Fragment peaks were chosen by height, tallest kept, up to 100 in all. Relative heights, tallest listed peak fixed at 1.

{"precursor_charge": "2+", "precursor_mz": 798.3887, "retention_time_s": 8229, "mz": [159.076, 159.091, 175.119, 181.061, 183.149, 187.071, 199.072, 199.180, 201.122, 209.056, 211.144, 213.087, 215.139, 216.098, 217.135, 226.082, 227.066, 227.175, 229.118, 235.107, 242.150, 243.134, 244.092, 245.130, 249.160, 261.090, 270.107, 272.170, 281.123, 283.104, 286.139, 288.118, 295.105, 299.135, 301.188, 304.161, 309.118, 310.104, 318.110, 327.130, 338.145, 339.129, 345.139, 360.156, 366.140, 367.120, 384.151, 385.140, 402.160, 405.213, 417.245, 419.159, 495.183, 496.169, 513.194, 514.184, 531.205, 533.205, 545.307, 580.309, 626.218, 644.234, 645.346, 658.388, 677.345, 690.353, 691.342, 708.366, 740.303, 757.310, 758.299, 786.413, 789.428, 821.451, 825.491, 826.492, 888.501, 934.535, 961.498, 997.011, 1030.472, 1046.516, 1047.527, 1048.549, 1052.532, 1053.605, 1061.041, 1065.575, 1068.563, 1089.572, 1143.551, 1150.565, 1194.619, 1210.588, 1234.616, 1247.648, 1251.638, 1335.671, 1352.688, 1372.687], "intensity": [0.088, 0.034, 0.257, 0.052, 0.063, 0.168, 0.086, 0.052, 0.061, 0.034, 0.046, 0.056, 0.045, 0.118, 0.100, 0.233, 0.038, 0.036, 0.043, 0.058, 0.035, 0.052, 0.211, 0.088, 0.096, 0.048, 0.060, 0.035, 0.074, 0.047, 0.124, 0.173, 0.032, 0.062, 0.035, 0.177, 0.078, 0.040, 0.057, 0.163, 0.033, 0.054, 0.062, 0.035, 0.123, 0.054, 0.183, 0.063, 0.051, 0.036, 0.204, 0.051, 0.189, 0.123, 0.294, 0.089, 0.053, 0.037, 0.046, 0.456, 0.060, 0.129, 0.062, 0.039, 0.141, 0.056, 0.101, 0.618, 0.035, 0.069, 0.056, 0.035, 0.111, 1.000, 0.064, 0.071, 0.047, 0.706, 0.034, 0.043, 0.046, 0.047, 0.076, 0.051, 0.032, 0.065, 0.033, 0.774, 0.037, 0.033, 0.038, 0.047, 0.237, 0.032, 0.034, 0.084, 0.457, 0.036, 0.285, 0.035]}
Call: ENTGEMLLQYLER (almost certain)
Monoisotopic mass: 1594.7661 Da | Share of listed intensity explained: 71% | Bond coverage: 11 of 12 | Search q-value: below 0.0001 | Protein: Small ribosomal subunit protein uS4 (rpsD, O66484) | Protein positions: 86-98 | Species: Aquifex aeolicus | Residues the ladder does not order: E1-N2
Annotated peaks:
- y6, 821.451
- y8, 1065.575
- y7, 934.535
- y5, 708.366
- y10, 1251.638
- y4, 580.309
- b5-H2O, 513.194
- y11, 1352.688
- y1, 175.119
- y9, 1194.619
- b2-H2O, 226.082
- b2, 244.092
- y3, 417.245
- b4-H2O, 384.151
- y2, 304.161
- int TGE, 288.118
- int GE, 187.071
- b3-H2O, 327.130
- b6-H2O, 644.234
- a2, 216.098
- y5-NH3, 691.342
- int ML-CO, 217.135
- int ML, 245.130
- int TG, 159.076
- b7-H2O, 757.310
- b3, 345.139
- int TGE-H2O, 270.107
- int GEM, 318.110
- b7-NH3, 758.299
- y5-H2O, 690.353
- b5, 531.205
- int LL-CO, 199.180
- int LE, 243.134
- y8-NH3, 1048.549
- int TGEM, 419.159
- b4, 402.160
- int EM, 261.090
- int LE-CO, 215.139
- b2-NH3, 227.066
- y11-NH3, 1335.671
- int LQY, 405.213
- int LL, 227.175
- int LQ, 242.150
- y10-NH3, 1234.616

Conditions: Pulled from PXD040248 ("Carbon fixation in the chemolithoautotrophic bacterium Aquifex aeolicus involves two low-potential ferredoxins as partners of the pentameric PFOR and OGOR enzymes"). Organism: Aquifex aeolicus. Experimental condition: strain: VF5; material: cells; medium: SME mineral medium with thiosulfate under H2/CO2; time: late exponential phase; extract: total protein extract (5% SDS), S-Trap digestion. The digesting enzyme was trypsin. Mass spectrometer Q Exactive, fragmentation HCD.